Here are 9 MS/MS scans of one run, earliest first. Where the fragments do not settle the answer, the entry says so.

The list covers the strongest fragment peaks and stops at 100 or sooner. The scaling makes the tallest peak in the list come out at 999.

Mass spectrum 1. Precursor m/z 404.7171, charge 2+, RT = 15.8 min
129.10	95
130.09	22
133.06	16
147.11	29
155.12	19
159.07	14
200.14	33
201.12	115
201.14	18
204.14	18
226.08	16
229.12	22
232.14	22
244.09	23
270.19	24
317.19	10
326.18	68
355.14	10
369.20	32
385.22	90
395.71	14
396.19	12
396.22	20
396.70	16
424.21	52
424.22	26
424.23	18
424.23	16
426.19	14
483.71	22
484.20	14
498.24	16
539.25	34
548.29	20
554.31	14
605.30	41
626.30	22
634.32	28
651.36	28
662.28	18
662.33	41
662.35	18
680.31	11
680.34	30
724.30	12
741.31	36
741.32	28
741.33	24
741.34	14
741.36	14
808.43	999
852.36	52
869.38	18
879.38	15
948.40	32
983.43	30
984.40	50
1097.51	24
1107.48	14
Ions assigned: {"y1-H2O": 129.10, "y1-NH3": 130.09, "y1": 147.11, "y2": 204.14, "b2": 270.19, "b3": 385.22, "y4": 424.22, "y5": 539.25, "b4": 548.29, "b5": 605.30, "b6": 662.33, "precursor": 808.43}
Proposed sequence: RLN(+0.98)YGGK - 70%

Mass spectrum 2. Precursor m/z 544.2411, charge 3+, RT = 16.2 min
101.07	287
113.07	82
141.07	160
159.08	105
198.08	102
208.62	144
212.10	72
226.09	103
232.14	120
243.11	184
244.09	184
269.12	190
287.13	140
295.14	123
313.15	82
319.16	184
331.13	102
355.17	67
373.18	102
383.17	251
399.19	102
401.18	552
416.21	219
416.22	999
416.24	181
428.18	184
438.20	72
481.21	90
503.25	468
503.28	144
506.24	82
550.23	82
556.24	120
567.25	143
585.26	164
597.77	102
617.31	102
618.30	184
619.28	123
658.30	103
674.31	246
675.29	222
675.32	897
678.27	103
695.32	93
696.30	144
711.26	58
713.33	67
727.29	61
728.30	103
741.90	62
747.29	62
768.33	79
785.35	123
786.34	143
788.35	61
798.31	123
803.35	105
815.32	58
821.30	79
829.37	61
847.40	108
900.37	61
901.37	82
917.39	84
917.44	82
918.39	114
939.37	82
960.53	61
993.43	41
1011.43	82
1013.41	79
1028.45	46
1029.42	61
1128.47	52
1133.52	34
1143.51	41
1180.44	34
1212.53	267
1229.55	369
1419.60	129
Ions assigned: {"imm Q": 101.07, "b2-H2O": 141.07, "b2": 159.08, "y4²⁺": 208.62, "internal NP": 212.10, "y2": 232.14, "internal QD": 244.09, "b3-H2O": 269.12, "b3": 287.13, "internal PSQ-H2O": 295.14, "internal PSQ": 313.15, "internal SQD": 331.13, "a4": 373.18, "b4-H2O": 383.17, "y4-NH3": 399.19, "b4": 401.18, "y4": 416.22, "b5-NH3": 481.21, "y5": 503.25, "y11²⁺": 567.25, "b6": 585.26, "y7": 675.32, "b7-NH3": 696.30, "b7": 713.33, "y14-NH3²⁺": 728.30, "y8-H2O": 785.35, "y8-NH3": 786.34, "y8": 803.35, "y9-H2O": 900.37, "y9-NH3": 901.37, "y9": 918.39, "b9-NH3": 939.37, "b10": 1013.41, "y10-H2O": 1028.45, "y10-NH3": 1029.42, "b11": 1128.47, "y12-H2O": 1212.53}
Proposed sequence: GTQNPSQDQGN(+0.98)SPSGR - 95%
Modifications: deamidation on N11; Molecular formula: C62H99N23O29; Matched intensity: 59%; Bond coverage: 12 of 15; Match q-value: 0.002; Organism: Pongo pygmaeus; Order not fixed by the main ion series: G1-T2, P13-S14, G15-R16

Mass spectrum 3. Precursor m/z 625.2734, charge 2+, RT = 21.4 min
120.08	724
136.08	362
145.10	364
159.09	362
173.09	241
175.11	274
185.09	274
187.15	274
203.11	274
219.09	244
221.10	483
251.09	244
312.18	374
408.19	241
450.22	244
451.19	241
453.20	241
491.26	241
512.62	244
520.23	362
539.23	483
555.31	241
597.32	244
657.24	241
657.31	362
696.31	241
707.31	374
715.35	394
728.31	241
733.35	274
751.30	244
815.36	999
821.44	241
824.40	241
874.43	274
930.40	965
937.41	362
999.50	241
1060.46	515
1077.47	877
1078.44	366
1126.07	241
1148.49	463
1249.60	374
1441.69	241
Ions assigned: {"imm F": 120.08, "a2": 145.10, "b2": 173.09, "y4": 520.23, "y9²⁺": 539.23, "y7": 815.36, "y8": 930.40, "y9": 1077.47, "y10": 1148.49}
Proposed sequence: TAFDSAHDTER - 99%
Modifications: none; Molecular formula: C51H76N16O21; Matched intensity: 34%; Bond coverage: 5 of 10; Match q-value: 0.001; Organism: Pongo pygmaeus; Order not fixed by the main ion series: S5-H7, D8-R11

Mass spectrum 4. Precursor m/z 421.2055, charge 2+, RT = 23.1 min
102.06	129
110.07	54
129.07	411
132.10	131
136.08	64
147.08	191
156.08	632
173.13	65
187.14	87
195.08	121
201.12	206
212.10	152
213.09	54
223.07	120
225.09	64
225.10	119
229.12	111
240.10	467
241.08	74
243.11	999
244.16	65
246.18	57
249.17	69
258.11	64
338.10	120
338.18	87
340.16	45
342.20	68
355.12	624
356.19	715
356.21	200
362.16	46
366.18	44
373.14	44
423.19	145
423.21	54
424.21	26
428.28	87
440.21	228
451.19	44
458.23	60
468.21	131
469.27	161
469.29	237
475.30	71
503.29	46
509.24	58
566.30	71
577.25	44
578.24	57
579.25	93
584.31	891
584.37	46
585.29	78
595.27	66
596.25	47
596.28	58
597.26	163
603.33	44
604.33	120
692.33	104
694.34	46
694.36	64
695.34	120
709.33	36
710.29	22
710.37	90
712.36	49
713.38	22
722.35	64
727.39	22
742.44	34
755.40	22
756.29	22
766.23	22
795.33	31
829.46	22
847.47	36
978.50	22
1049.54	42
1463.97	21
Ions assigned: {"a1": 102.06, "y1": 156.08, "internal LS": 201.12, "y2-H2O": 225.10, "internal DL": 229.12, "b2-H2O": 240.10, "y2": 243.11, "b2": 258.11, "y3-H2O": 338.18, "internal DLL": 342.20, "b3-H2O": 355.12, "y3": 356.19, "b3": 373.14, "b4-H2O": 468.21, "y4": 469.27, "y5-H2O": 566.30, "y5": 584.31, "y6-H2O": 694.36, "y6-NH3": 695.34, "y6": 712.36}
Proposed sequence: EQDLLSH - 99%
Modifications: none; Molecular formula: C35H56N10O14; Matched intensity: 55%; Bond coverage: 6 of 6; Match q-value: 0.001; Order not fixed by the main ion series: none

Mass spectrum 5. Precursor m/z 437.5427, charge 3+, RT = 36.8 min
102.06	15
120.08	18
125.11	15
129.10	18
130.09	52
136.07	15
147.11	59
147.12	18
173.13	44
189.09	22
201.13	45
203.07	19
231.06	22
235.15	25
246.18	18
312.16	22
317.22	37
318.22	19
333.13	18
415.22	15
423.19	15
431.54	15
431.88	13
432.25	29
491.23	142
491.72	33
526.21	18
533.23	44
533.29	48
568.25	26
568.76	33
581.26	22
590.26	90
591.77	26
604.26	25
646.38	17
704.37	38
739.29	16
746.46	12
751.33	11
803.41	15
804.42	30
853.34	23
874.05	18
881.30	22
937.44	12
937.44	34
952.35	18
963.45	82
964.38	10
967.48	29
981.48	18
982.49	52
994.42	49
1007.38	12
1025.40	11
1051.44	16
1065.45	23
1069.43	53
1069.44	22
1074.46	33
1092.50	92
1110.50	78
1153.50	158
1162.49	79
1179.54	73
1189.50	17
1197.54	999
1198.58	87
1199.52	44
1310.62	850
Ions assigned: {"y1-H2O": 129.10, "y1-NH3": 130.09, "y1": 147.11, "a2": 173.13, "b2": 201.13, "y2": 246.18, "b3-H2O": 312.16, "y3": 317.22, "y4-NH3": 415.22, "precursor-H2O³⁺": 431.54, "precursor-NH3³⁺": 431.88, "y4": 432.25, "y9²⁺": 491.23, "y5": 533.29, "y11-H2O²⁺": 590.26, "y6": 646.38, "y9-H2O": 963.45, "y9": 981.48, "b9": 994.42, "b10": 1065.45, "y10-H2O": 1092.50, "y10": 1110.50, "y11-H2O": 1179.54, "y11": 1197.54, "precursor": 1310.62}
Proposed sequence: LSEPAEITDAVK, carrying a calcium ion in place of two protons (+37.947 Da) at an undetermined site - 90%

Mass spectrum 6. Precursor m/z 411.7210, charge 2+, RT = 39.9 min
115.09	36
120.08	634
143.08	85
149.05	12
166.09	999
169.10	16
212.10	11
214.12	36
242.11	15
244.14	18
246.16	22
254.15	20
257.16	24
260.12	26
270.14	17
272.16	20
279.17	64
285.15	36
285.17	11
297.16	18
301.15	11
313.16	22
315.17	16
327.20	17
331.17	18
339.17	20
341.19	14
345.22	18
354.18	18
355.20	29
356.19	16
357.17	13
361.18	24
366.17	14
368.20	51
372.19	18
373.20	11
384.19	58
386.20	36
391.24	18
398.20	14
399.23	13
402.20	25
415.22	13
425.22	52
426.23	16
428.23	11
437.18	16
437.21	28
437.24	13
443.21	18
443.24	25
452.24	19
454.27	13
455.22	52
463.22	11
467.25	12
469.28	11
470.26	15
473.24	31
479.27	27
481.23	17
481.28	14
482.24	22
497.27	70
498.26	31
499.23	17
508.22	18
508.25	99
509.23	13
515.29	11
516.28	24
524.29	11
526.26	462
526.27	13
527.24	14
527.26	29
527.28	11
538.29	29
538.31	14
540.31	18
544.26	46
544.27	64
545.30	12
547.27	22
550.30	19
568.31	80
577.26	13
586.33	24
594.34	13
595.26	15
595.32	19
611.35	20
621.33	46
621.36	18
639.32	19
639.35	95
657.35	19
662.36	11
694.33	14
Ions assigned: {"a2": 115.09, "imm F": 120.08, "b2": 143.08, "y1": 166.09, "b3": 214.12, "internal TGT": 260.12, "internal GTI": 272.16, "y2": 279.17, "b4": 285.15, "internal AATG": 301.15, "b5-H2O": 368.20, "internal TGTI": 373.20, "b5": 386.20, "b6-H2O": 425.22, "y4": 437.24, "a7": 516.28, "b7-H2O": 526.26, "y5": 538.29, "b7": 544.27, "b8-H2O": 639.35, "b8": 657.35, "y7-H2O": 662.36}
Proposed sequence: AAAATGTIF - 95%
Modifications: none; Molecular formula: C37H59N9O12; Matched intensity: 63%; Bond coverage: 6 of 8; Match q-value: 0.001; Order not fixed by the main ion series: G6-T7

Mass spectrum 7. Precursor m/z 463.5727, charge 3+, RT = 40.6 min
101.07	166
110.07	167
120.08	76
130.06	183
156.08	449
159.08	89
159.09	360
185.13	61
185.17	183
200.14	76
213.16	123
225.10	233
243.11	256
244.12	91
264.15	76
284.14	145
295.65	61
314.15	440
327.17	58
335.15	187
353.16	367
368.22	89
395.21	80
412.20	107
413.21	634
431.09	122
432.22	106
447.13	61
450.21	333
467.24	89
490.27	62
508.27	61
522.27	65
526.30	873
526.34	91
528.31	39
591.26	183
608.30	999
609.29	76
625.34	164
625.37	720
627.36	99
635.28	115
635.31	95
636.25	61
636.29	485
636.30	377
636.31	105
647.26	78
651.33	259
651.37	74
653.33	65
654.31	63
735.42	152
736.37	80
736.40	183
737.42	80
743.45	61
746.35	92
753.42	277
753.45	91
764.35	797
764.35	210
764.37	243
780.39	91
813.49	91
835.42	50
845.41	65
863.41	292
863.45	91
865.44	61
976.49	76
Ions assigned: {"imm Q": 101.07, "imm H": 110.07, "y1": 156.08, "imm W": 159.09, "internal VL-CO": 185.17, "internal VL": 213.16, "b2": 225.10, "y2": 243.11, "internal PW": 284.14, "y3": 314.15, "b3-H2O": 335.15, "b3": 353.16, "y7-H2O²⁺": 368.22, "y4-H2O": 395.21, "internal QPW": 412.20, "y4": 413.21, "b7²⁺": 432.22, "b4": 450.21, "y5": 526.30, "a5": 608.30, "y6": 625.37, "b5": 636.29, "y7-H2O": 735.42, "y7-NH3": 736.40, "b6-H2O": 746.35, "y7": 753.42, "b6": 764.35, "a7": 835.42, "b7-H2O": 845.41, "b7": 863.41, "b8": 976.49}
Proposed sequence: HSQPWQVLVASH - 99%
Modifications: none; Molecular formula: C63H93N19O17; Matched intensity: 69%; Bond coverage: 10 of 11; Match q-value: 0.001; Order not fixed by the main ion series: H1-S2

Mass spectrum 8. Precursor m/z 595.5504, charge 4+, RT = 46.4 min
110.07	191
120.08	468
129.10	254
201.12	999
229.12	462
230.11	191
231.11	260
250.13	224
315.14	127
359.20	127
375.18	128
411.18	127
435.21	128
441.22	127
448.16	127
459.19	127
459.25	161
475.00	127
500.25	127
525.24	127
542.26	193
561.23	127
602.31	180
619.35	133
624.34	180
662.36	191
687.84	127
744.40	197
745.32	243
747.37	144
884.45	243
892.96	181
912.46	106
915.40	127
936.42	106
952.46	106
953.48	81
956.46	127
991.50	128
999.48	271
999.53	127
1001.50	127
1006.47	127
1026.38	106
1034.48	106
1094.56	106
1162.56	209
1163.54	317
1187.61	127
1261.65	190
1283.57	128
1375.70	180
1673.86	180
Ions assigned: {"imm H": 110.07, "a2": 201.12, "b2": 229.12, "y8²⁺": 500.25, "y11²⁺": 687.84, "y12²⁺": 744.40, "y7": 884.45, "y15-NH3²⁺": 892.96, "y8": 999.48, "y9": 1162.56, "y14": 1673.86}
Proposed sequence: DIFTTQGELLVYDKN(+0.98)QHQTK - 65%; else DIFTTQGELLVYDKNQ(+0.98)HQTK - 10%; else DIFTTQGELLVYDKNQHQ(+0.98)TK - 5%

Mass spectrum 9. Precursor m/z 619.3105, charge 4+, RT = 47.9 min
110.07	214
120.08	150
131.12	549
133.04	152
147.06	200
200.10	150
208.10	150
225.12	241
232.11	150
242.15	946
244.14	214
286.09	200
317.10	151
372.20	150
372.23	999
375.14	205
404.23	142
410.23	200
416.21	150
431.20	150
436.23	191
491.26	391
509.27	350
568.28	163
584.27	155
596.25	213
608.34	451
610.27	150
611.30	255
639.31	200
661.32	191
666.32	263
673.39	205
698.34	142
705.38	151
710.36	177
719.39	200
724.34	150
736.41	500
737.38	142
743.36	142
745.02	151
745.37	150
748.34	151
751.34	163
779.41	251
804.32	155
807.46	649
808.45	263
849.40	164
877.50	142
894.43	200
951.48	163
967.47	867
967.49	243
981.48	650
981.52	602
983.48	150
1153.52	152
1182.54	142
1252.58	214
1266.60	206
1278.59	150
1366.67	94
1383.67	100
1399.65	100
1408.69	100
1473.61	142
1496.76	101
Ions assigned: {"b2-NH3": 225.12, "b2": 242.15, "y3": 372.23, "internal C(+57.02)VD": 375.14, "y7²⁺": 404.23, "internal AQVH": 436.23, "y8²⁺": 491.26, "y5": 608.34, "y6-NH3": 719.39, "y6": 736.41, "y19³⁺": 745.02, "y7": 807.46, "b7-NH3": 849.40, "y8": 981.48, "b17²⁺": 983.48}
Proposed sequence: LQC(+57.02)VDLHVISNDVC(+71.04)AQVHPQK - 40%

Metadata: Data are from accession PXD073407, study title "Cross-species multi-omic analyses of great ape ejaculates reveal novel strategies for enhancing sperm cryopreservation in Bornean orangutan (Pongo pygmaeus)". Species listed for the study: Pan troglodytes and Pongo pygmaeus. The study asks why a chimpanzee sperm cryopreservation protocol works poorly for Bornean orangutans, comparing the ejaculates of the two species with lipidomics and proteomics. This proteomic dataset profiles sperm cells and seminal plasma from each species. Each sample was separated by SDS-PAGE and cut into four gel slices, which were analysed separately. Sample conditions: material: seminal plasma. Proteins were subjected to digestion with trypsin. Note that the instrument was Orbitrap Fusion.